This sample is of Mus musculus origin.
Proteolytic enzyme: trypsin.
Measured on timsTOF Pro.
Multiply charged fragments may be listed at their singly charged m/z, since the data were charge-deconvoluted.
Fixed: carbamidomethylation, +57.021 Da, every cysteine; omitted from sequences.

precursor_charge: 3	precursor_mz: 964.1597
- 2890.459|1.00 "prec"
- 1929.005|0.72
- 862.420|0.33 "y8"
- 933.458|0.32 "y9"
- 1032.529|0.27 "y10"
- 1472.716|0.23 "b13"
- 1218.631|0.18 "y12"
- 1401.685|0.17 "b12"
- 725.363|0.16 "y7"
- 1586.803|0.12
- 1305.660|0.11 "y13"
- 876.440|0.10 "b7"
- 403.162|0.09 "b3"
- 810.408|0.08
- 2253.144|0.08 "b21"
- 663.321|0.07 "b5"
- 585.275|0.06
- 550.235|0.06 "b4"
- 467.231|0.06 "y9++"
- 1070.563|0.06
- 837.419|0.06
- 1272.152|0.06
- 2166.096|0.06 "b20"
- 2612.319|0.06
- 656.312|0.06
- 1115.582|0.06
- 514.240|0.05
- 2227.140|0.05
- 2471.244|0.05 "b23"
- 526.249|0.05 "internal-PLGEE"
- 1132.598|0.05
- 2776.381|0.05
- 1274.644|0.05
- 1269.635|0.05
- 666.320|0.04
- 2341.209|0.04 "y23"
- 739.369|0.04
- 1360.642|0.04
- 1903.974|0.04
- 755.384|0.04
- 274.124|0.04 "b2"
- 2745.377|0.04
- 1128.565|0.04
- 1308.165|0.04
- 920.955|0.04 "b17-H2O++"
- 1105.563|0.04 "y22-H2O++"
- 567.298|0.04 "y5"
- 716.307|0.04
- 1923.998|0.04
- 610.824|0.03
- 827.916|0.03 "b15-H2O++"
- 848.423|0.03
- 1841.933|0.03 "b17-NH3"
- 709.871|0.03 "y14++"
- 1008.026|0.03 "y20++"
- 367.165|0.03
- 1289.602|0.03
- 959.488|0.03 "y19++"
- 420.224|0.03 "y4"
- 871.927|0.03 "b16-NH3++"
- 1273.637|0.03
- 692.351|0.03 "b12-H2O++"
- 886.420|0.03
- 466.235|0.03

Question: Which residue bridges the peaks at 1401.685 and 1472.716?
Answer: The peaks are 71.031 apart, matching alanine (A) with residue mass 71.037.

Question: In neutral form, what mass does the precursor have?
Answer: With 1.00728 as the proton mass, (m/z − 1.00728) × 3 = 2889.457 Da.

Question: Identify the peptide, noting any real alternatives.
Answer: ICEFLGRPLGEEALSSVVAHSAFAAMK
Chance of being right: 99%
Also possible: none in contention